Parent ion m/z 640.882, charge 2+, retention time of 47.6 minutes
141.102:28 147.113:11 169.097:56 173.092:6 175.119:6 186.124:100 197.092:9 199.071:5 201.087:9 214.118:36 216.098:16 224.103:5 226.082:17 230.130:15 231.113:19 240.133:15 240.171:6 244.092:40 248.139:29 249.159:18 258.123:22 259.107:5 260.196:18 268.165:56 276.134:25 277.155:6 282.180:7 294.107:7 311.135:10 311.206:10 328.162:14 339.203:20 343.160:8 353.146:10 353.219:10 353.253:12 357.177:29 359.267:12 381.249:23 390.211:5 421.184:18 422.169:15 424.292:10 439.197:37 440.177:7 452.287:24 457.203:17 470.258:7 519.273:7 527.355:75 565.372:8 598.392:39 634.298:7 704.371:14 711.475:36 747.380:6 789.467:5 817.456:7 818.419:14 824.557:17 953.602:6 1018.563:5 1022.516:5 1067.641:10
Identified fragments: y1 +K at 147.113, y2 +I at 260.196, y3 +V at 359.267, y5 +PA at 527.355, y6 +A at 598.392, y7 +I at 711.475, y8 +I at 824.557, y9 +E at 953.602, y10 +N at 1067.641, b2 +NV at 214.118, b3 +N at 328.162, b4 +E at 457.203, b2-NH3 at 197.092, b3-NH3 at 311.135, b4-H2O at 439.197, b4-NH3 at 440.177, a2 at 186.124, int APA at 240.133, int PAV at 268.165, int IAP at 282.180, int APAV at 339.203, int VNE at 343.160, int IAPA at 353.219, int NEI at 357.177, int PAVI at 381.249, int NEII at 470.258
Candidate peptides: {"NVNEIIAPAVIK": "firm, 99%"}
Mods: none
Theoretical neutral mass: 1279.7500 Da
Bond coverage: 9 of 11
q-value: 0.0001
Source protein: Enolase (MMYC01_204193, A0A175W3F4)
Residues: 68-79
Organism: Madurella mycetomatis
Neutral mass: 1279.749 Da

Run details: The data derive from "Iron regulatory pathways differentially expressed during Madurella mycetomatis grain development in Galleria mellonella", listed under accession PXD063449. The sample comes from Madurella mycetomatis. Sample conditions: strain: MM55; material: mycelia; treatment: iron limitation; time: 7 days; medium: iron-deplete yeast nitrogen base with glucose and glutamine, pH 6.5; extract: SDS lysate, FASP tryptic digest. Peptides were produced with trypsin as the protease. MS2 spectra: HCD, acquired on Q Exactive.